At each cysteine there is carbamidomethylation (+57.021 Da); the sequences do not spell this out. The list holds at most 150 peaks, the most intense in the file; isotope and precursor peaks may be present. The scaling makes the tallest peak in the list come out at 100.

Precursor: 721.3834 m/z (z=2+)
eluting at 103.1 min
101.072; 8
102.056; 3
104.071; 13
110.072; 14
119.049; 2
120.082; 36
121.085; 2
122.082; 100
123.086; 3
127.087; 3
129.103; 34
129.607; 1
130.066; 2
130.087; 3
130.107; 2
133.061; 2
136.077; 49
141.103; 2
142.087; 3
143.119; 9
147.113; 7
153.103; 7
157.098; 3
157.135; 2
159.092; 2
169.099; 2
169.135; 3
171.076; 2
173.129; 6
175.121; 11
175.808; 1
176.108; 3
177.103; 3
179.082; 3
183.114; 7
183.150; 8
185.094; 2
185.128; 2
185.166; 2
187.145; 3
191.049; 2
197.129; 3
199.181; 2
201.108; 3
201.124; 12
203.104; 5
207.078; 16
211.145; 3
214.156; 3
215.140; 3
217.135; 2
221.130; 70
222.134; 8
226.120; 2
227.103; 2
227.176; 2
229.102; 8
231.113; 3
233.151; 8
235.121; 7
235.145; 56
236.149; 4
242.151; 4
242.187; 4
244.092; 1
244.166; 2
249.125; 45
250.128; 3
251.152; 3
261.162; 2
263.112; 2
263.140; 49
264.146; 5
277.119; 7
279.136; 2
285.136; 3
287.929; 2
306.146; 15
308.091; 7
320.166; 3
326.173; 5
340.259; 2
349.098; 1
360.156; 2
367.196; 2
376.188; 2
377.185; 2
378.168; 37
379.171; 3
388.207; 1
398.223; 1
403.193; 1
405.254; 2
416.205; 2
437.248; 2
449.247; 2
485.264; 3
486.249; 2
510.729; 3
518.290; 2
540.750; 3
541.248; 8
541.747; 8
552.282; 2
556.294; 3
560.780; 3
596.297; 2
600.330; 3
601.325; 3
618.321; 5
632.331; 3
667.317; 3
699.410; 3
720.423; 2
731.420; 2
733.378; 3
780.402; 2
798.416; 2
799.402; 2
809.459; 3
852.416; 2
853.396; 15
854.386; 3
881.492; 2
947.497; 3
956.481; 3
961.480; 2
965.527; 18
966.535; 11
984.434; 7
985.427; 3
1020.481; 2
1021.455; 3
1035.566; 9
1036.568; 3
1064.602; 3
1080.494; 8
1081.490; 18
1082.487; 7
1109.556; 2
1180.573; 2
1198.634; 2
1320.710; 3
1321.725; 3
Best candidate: TFEVPHLHFTTL [0.98]
Modified residues: none
Matched intensity: 30%
Bond coverage: 7 of 11
Observed mass: 1440.752 Da
Termini: one end was not made by the enzyme
Fragment assignments:
a2	221.130
b2	249.125
b3	378.168
immonium F	120.082
y8	965.527
immonium H	110.072
y8 M+1	966.535
y2	233.151
a2 M+1	222.134
EVP internal	326.173
y5	618.321
b2-H2O	231.113
b3 M+1	379.171
y9	1064.602
PHLH internal	485.264
b2 M+1	250.128
y8-H2O	947.497
y2-H2O	215.140
y5-H2O	600.330
PHLHFT internal	733.378
immonium E	102.056
PHLHF internal	632.331
b8	961.480
b3-H2O	360.156
y6	731.420
immonium F M+1	121.085
b10-H2O 2+	596.297
FEV internal	376.188
LHF internal	398.223

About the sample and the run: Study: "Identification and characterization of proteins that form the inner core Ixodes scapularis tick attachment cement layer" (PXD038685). The study covers Ixodes scapularis and Oryctolagus cuniculus. The sample: extract: urea protein extract, trypsin digest. Digested with trypsin. The data come from Q Exactive HF.